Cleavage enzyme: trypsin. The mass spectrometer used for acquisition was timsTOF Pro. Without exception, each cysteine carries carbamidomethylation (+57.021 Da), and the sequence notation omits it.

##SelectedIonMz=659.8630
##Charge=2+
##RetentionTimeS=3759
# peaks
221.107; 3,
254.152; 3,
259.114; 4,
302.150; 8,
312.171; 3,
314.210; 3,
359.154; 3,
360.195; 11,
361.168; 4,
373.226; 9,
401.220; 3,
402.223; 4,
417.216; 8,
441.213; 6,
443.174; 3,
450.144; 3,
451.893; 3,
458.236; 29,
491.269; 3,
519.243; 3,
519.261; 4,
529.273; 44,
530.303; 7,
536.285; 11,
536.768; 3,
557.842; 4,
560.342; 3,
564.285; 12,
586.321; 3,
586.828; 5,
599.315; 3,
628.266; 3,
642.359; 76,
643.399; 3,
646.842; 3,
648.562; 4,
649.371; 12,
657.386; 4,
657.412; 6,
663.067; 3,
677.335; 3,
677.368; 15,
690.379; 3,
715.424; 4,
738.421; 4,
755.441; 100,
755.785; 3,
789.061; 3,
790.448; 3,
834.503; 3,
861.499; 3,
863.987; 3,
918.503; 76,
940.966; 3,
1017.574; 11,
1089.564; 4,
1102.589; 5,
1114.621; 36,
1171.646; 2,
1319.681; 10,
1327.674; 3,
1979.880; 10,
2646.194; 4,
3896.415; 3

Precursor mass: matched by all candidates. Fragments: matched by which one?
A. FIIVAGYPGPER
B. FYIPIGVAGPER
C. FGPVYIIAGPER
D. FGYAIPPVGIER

Candidate C. The matched b and y ions number 6 for A, 8 for B, 15 for C and 3 for D.

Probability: 0.99
Peak assignments:
- int GPV, 254.152
- b3, 302.150
- a4, 373.226
- b4, 401.220
- int GPVY, 417.216
- y4-17, 441.213
- y4, 458.236
- y5, 529.273
- a5, 536.285
- b5, 564.285
- y11^2+, 586.321
- y6, 642.359
- a6, 649.371
- b6, 677.368
- y7-17, 738.421
- y7, 755.441
- b7, 790.448
- b8, 861.499
- b9, 918.503
- y9, 1017.574
- y10, 1114.621
- y11, 1171.646